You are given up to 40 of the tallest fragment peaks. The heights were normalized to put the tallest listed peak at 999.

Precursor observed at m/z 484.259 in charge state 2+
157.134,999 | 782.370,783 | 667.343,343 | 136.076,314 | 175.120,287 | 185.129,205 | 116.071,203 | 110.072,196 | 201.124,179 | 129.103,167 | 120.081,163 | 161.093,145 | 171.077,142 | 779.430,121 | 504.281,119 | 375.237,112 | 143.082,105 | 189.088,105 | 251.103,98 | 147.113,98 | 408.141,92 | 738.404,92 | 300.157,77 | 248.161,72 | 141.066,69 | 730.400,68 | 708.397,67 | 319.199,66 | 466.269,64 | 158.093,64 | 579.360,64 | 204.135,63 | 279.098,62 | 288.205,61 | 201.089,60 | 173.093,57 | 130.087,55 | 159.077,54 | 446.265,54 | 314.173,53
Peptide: STAELFATK
Conf.: 99%
PTMs: none
Elemental formula: C43H70N10O15
Calculated mass: 966.5022 Da
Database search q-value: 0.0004
Ions assigned:
| m/z | ion |
|---|---|
| 120.081 | F immonium |
| 129.103 | y1-H2O |
| 130.087 | y1-NH3 |
| 147.113 | y1 |
| 161.093 | a2 |
| 171.077 | b2-H2O |
| 189.088 | b2 |
| 248.161 | y2 |
| 319.199 | y3 |
| 466.269 | y4 |
| 708.397 | y6 |
| 779.430 | y7 |

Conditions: Digested with trypsin. Fragment ions were generated by HCD.